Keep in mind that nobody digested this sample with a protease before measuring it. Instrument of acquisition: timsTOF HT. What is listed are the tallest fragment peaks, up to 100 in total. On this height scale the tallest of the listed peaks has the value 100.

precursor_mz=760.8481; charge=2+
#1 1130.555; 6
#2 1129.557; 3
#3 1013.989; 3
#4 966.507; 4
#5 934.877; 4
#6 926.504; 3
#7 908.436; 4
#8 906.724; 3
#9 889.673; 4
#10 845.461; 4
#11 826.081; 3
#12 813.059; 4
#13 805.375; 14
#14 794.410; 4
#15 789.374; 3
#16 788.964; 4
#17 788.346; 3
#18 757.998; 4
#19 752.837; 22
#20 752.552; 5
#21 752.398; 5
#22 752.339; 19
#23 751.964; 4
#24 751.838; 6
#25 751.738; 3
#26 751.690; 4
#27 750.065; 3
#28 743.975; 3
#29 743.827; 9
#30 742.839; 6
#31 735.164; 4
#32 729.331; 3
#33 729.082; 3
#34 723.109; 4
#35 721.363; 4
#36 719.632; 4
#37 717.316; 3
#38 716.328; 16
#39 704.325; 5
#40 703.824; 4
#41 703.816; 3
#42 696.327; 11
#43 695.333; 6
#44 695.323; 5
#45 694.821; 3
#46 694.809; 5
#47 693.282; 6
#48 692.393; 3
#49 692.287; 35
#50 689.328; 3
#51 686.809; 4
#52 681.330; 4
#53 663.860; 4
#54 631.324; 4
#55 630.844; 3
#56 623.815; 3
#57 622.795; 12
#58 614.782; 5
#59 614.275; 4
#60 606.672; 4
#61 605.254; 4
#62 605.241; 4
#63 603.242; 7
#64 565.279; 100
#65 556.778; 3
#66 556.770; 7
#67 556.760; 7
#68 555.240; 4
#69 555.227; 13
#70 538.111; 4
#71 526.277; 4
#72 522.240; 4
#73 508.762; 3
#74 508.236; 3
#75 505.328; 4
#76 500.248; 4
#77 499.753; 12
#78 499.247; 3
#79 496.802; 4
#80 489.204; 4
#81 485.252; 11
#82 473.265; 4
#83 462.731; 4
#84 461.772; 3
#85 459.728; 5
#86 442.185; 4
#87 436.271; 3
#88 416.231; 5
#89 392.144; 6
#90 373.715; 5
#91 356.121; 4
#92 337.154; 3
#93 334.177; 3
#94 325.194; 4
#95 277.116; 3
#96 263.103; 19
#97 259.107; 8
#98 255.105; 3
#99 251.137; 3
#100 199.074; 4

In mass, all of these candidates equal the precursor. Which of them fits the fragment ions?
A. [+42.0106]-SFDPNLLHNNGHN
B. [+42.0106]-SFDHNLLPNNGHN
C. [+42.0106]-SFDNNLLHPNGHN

Option A. Ion types: b and y; matched: 14 for A, 8 for B and 7 for C.

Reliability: very high, 99%
Interpreted peaks: 259.11: b2-H2O, 263.10: internal FD, 277.12: b2, 392.14: b3, 459.73: y8++, 489.20: b4, 508.24: y9-NH3++, 555.23: y5, 556.77: y10-NH3++, 565.28: y10++, 603.24: b5, 614.28: y11-NH3++, 614.78: y11-NH3++ M+1, 622.80: y11++, 692.29: y6, 694.82: b12++, 695.32: b12++ M+1, 696.33: y12++, 716.33: b6, 751.84: prec-H2O++, 752.34: prec-NH3++, 752.84: prec-NH3++ M+1, 788.35: y7-NH3, 805.38: y7, 1129.56: y10